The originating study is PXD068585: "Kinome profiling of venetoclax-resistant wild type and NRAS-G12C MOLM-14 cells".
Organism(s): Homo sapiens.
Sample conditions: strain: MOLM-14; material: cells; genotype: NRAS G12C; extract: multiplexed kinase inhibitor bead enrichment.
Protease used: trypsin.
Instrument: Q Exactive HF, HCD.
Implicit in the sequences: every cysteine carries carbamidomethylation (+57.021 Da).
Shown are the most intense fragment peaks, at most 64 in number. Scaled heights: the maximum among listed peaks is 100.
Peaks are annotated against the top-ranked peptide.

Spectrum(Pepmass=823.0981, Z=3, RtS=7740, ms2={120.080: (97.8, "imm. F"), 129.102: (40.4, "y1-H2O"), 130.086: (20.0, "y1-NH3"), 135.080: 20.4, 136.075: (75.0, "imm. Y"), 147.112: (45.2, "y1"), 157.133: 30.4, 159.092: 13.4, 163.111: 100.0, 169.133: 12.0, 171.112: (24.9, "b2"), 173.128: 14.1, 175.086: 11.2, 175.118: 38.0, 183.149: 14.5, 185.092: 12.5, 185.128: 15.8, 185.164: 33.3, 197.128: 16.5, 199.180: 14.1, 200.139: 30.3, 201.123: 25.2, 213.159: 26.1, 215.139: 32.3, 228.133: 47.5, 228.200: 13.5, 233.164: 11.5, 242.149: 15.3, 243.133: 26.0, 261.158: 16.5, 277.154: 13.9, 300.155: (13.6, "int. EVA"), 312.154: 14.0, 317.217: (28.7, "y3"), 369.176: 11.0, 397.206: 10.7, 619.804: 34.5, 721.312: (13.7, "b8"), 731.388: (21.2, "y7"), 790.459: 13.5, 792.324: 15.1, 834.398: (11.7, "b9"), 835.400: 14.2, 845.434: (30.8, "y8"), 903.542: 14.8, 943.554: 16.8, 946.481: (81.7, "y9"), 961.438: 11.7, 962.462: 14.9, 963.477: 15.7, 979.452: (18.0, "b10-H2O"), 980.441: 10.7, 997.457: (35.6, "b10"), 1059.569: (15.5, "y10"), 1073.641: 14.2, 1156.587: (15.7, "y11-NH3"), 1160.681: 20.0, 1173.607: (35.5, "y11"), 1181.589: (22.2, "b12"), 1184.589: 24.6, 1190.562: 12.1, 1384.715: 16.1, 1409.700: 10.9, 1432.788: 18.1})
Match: IGSGSFGDIYLAINITNGEEVAVK - very high
Mods: none; Elemental formula: C110H175N27O37; Calculated mass: 2466.2642 Da; Precursor mass error: +3.3 ppm; Explained intensity: 41%; Protein: Casein kinase I isoform alpha (CSNK1A1, P48729); Observed mass: 2466.272 Da; Order not shown by the fragments: I1-G2, S3-D8, L11-A12, G18-V21, A22-V23